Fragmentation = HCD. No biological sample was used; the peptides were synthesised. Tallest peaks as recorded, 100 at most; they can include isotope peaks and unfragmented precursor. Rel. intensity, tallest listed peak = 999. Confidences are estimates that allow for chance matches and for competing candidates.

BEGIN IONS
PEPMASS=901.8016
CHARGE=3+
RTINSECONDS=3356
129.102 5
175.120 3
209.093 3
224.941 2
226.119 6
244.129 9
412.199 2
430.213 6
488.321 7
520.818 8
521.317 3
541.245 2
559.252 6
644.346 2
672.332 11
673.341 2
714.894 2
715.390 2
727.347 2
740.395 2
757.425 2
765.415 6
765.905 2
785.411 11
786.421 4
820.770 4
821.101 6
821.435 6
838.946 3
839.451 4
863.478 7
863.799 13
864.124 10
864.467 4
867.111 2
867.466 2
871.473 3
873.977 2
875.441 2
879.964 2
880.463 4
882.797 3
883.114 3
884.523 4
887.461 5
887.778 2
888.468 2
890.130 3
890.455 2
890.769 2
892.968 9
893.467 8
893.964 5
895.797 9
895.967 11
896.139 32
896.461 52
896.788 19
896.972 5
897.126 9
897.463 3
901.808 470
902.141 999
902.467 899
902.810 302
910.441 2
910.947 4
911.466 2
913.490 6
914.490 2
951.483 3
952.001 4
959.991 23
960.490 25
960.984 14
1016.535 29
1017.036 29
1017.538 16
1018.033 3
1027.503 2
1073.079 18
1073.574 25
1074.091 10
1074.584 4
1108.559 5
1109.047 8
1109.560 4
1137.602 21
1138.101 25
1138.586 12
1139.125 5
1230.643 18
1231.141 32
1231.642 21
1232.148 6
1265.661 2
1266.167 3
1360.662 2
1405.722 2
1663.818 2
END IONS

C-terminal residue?
That is arginine (R).

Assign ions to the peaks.
y1	175.120
y4	488.321
y8	884.523
y9 2+	520.818
y12 2+	714.894
y13 2+	765.415
y14 2+	838.946
y15 2+	895.967
y16 2+	959.991
y17 2+	1016.535
y18 2+	1073.079
y19 2+	1137.602
y20 2+	1230.643
y20 3+	820.770
b2	244.129
b3	430.213
b4	559.252
b5	672.332
b6	785.411
b7	913.490
b8	1027.503
b14 2+	910.441
b18 2+	1108.559
y15-NH3 2+	887.461
y16-NH3 2+	951.483
b2-H2O	226.119
b3-H2O	412.199
b4-H2O	541.245
b7-NH3	896.461
a5	644.346
a6	757.425
parent-H2O 3+	895.797
parent-NH3 3+	896.139
parent 3+	901.808
y9 2+ M+1	521.317
b5 M+1	673.341
y12 2+ M+1	715.390
b6 M+1	786.421
y20 3+ M+1	821.101
y20 3+ M+2	821.435
y14 2+ M+1	839.451
parent 3+ M+1	902.141
b14 2+ M+1	910.947
b7 M+1	914.490
y16 2+ M+1	960.490
y16 2+ M+2	960.984
y17 2+ M+1	1017.036
y17 2+ M+2	1017.538
y17 2+ M+3	1018.033
y18 2+ M+1	1073.574
y19 2+ M+1	1138.101
y20 2+ M+1	1231.141
y20 2+ M+2	1231.642
y20 2+ M+3	1232.148

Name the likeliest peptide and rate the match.
DKWELLQNFTC(+57.02)LDRPALDSLIR (99%)